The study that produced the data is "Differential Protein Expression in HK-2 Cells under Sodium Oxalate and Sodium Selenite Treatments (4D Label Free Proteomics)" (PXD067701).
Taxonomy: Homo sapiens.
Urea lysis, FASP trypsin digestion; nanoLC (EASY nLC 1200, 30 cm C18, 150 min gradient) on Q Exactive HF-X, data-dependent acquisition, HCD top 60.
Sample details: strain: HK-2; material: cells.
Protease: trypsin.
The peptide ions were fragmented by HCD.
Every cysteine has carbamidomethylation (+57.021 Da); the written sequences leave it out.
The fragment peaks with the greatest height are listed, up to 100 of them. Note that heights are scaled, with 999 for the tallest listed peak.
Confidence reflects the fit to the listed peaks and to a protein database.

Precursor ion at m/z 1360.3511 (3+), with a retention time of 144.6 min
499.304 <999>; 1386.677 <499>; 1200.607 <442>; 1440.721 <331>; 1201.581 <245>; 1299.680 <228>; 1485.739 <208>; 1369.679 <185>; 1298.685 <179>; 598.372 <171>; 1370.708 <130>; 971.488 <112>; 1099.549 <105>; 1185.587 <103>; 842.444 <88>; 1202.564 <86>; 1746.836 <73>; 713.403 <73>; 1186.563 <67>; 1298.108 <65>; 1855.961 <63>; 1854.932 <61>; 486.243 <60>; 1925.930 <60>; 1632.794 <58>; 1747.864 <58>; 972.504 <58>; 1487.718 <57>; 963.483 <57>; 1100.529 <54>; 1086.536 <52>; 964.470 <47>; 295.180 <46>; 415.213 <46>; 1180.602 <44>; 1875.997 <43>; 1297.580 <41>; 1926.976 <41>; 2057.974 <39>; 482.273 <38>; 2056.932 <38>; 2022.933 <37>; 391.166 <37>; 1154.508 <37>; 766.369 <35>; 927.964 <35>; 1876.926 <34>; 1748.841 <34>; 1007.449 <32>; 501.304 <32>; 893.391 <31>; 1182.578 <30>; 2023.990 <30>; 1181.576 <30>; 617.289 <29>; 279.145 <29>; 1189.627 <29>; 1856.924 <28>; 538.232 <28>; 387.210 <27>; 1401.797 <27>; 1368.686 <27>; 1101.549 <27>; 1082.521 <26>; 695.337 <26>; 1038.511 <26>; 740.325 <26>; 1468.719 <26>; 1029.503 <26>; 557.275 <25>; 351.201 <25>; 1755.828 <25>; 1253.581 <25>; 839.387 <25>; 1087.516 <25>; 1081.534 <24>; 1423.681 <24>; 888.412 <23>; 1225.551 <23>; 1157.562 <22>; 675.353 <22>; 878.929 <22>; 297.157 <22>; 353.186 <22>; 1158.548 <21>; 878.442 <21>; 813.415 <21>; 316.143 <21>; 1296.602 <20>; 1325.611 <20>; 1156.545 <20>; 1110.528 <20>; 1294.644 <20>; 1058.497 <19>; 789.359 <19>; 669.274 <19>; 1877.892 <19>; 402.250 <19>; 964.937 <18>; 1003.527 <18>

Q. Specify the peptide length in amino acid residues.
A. A total of 36 residues.

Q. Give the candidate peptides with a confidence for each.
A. FLSDLVNCHVIAAPSMVAMFENFVSVTQEEDVPQVR [very high]

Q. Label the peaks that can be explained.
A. y4 = 499.304, y12 = 1386.677, y10 = 1200.607, b13 = 1440.721, y11 = 1299.680, y13 = 1485.739, b12 = 1369.679, y5 = 598.372, y8 = 971.488, y9 = 1099.549, b10 = 1185.587, y7 = 842.444, y15 = 1746.836, y6 = 713.403, b17 = 1854.932, y8++ = 486.243, b18 = 1925.930, y14 = 1632.794, b18++ = 963.483, y4-NH3 = 482.273, int(FEN) = 391.166, b17++ = 927.964, y10-H2O = 1182.578, int(FENF) = 538.232, y12-H2O = 1368.686, y9-NH3 = 1082.521, y13-NH3 = 1468.719, b16 = 1755.828, y9-H2O = 1081.534, b13-NH3 = 1423.681, b21-NH3++ = 1158.548, b16++ = 878.442, y3 = 402.250